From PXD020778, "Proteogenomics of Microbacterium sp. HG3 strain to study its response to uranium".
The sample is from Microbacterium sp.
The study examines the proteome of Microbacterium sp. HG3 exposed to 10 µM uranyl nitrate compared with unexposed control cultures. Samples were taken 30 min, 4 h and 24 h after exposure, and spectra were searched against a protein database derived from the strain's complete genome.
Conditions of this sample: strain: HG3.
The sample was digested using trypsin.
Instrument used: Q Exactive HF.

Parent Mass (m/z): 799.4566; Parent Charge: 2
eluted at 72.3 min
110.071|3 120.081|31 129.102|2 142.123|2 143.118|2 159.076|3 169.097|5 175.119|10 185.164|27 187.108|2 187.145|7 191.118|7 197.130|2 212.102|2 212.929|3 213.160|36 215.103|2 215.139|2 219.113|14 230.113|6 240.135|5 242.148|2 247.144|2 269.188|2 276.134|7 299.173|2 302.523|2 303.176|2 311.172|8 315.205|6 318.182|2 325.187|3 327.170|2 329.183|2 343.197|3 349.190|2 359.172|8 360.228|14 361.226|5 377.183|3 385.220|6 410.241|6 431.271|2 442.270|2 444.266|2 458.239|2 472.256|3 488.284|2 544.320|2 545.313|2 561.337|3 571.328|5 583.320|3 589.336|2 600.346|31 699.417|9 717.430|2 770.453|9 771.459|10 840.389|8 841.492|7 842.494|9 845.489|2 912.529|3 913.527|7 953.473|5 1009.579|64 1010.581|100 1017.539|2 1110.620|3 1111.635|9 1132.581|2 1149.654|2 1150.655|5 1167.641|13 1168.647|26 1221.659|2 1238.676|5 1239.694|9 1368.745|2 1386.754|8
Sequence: LVFAGTPAAAVPSLQR (firm, 99%)
Modifications: none
Mass error: -0.1 ppm
Explained intensity: 56%
Backbone bonds with an ion: 12 of 15
Stretches of unproven order: L1-V2, P12-L14
Fragment ions: 1009.58 y10, 213.16 b2, 120.08 imm F, 600.35 y5, 185.16 a2, 219.11 internal FA, 360.23 b3, 1167.64 y12, 175.12 y1, 770.45 y7, 699.42 y6, 311.17 internal PAAA, 191.12 internal FA-CO, 276.13 internal FAG, 841.49 y8, 410.24 internal PAAAV, 230.11 internal AGT, 240.14 internal PAA, 571.33 b6-H2O, 1238.68 y13, 169.10 internal PA, 1110.62 y11, 583.32 y5-NH3, 159.08 internal GT, 377.18 internal FAGT, 912.53 y9, 561.34 a6, 212.10 internal AGT-H2O, 242.15 internal LQ, 303.18 y2, 1368.75 y14-NH3, 431.27 b4, 318.18 internal VFA, 488.28 b5, 589.34 b6, 1149.65 y12-H2O, 1221.66 y13-NH3, 247.14 internal VF, 197.13 internal VP, 329.18 internal SLQ